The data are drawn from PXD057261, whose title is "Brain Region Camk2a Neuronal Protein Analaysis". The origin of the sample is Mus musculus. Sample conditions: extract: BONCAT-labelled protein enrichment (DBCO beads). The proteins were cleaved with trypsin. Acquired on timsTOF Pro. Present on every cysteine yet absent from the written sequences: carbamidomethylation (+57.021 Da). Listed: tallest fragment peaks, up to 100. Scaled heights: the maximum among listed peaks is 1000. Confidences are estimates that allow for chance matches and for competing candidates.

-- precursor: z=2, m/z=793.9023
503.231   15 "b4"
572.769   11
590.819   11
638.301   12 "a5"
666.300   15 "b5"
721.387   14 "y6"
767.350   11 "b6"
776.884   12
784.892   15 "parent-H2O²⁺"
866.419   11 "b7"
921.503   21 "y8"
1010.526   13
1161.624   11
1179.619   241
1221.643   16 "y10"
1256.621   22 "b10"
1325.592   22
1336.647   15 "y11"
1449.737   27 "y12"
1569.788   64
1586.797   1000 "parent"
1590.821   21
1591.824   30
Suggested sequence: HLDHYTVYNLSPK - probable
Chemical formula: C73H107N19O21 | Error: +0.7 ppm | Share of listed intensity explained: 73% | Bond coverage: 8 of 12 | Protein's organism: Mus musculus | Precursor neutral mass: 1585.790 Da | Residues whose order the peaks leave open: Y8-L10, S11-K13